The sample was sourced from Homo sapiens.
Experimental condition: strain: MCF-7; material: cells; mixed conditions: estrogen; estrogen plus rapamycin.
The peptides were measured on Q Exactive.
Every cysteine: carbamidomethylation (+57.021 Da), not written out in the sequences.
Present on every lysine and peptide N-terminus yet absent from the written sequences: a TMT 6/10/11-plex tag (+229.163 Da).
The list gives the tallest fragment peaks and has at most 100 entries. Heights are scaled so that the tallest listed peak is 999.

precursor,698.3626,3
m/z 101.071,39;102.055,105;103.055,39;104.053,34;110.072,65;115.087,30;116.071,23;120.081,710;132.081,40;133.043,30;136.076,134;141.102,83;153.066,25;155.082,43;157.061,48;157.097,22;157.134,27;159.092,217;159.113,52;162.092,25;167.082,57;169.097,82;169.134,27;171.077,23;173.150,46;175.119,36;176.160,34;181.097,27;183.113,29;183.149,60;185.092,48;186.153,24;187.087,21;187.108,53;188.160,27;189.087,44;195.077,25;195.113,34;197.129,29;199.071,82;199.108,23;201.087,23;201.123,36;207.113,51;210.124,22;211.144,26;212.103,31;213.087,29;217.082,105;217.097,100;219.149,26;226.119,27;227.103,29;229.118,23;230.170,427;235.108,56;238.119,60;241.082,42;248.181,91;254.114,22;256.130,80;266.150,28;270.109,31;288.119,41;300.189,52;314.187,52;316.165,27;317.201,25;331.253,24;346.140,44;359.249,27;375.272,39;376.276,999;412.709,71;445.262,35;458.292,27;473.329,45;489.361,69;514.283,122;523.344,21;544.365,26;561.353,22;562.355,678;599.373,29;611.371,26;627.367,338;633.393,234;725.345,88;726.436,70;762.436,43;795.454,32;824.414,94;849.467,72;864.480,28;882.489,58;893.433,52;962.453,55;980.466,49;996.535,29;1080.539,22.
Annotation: {"y1+": 376.276, "y2+": 562.355, "y3+": 633.393, "y4+": 762.436, "y5+": 849.467, "y6+": 996.535, "b1+": 317.201, "b2+": 445.262, "b4+": 725.345, "b5+": 824.414, "y1-NH3+": 359.249, "b3-H3PO4+": 514.283, "b4-H3PO4+": 627.367, "b5-H3PO4+": 726.436, "b6-H2O+": 893.433, "b7-H2O+": 980.466, "int(VS-CO)": 159.113, "int(VS-H2O)": 169.097, "int(VS)": 187.108, "int(SE-CO)": 189.087, "int(SE-H2O)": 199.071, "int(EA)": 201.087, "int(FS-CO)": 207.113, "int(SE)": 217.082, "int(FS-H2O)": 217.097, "int(FS)": 235.108, "int(SEA-H2O)": 270.109, "int(SEA)": 288.119, "int(IVS)": 300.189, "immonium Q": 101.071, "immonium E": 102.055, "immonium F": 120.081, "immonium W": 159.092, "whole tag": 230.170}
Leading candidate: SQS[+79.9663]IVSSVFSEAWK (99%)
Elemental formula: C86[13C]8H148N19[15N]2O30P; Theoretical neutral mass: 2092.0648 Da; Precursor error: +0.6 ppm; Matched intensity: 67%; Backbone bonds with an ion: 10 of 13; Source protein: Ras-associated and pleckstrin homology domains-containing protein 1 (RAPH1, Q70E73); Location: 569-582; Observed mass: 2092.066 Da; Residues whose order the peaks leave open: S3-I4, S6-V8